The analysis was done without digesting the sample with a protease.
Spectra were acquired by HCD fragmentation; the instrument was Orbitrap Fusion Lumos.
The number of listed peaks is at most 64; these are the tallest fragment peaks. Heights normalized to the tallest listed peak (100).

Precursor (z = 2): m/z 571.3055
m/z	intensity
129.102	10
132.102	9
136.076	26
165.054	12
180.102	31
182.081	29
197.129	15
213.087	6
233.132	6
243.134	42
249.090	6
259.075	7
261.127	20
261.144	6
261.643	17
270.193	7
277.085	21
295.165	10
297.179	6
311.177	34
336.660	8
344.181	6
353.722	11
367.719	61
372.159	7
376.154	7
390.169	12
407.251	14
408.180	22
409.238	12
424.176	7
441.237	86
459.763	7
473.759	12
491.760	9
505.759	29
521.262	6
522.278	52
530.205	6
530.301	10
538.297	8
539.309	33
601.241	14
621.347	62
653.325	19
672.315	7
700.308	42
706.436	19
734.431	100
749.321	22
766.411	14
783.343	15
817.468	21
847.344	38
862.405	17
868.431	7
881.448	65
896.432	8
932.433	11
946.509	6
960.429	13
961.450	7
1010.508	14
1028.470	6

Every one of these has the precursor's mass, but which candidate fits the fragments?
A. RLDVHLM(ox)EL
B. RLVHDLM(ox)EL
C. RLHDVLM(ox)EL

Answer: C

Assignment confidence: 99%
Ion assignments:
* 132.10 = y1
* 233.13 = int LM(ox)-28
* 243.13 = y2-18
* 249.09 = int M(ox)E-28
* 259.08 = int M(ox)E-18
* 261.13 = int LM(ox)
* 261.14 = y2
* 261.64 = b4^2+
* 270.19 = b2
* 277.09 = int M(ox)E
* 311.18 = b5^2+
* 344.18 = y3-64
* 367.72 = b6^2+
* 390.17 = y3-18
* 407.25 = b3
* 408.18 = y3
* 441.24 = b7^2+
* 505.76 = b8^2+
* 521.26 = y4
* 522.28 = b4
* 539.31 = precursor-64^2+
* 621.35 = b5
* 706.44 = a6
* 734.43 = b6
* 817.47 = b7-64
* 946.51 = b8-64
* 1010.51 = b8